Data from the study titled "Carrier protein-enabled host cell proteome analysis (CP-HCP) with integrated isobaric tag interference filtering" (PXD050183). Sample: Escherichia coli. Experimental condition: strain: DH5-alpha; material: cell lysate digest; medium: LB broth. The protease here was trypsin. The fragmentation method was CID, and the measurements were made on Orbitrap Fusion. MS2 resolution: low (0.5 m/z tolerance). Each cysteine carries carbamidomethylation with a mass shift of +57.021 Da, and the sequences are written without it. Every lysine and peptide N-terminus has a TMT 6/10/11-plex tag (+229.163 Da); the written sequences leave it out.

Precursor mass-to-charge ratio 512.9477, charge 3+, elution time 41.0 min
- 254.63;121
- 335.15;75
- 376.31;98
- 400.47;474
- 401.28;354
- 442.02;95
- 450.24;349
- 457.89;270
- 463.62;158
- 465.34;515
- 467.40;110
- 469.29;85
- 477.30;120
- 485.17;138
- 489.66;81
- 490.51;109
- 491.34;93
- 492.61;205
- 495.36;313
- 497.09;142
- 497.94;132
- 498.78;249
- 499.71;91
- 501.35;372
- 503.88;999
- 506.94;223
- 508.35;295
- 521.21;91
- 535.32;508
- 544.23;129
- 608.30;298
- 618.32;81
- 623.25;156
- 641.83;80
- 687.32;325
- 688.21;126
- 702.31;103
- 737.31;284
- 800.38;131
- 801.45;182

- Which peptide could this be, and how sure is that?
  * IESQIESAFQR [very high]

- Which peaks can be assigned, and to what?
  465.34 [b6^2] | 535.32 [b8-18^2] | 400.47 [b5^2] | 450.24 [y3] | 687.32 [b4] | 608.30 [y5] | 737.31 [y6] | 506.94 [prec-18^3] | 800.38 [b5] | 544.23 [b8^2] | 688.21 [b4 isotope] | 521.21 [y4] | 489.66 [y8^2] | 618.32 [b9^2] | 335.15 [b4-18^2]

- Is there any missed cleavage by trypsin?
  None present.

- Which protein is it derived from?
  Ribonuclease E (rne, P21513), residues 271 to 281.

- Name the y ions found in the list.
  y3, y4, y5, y6 and y8.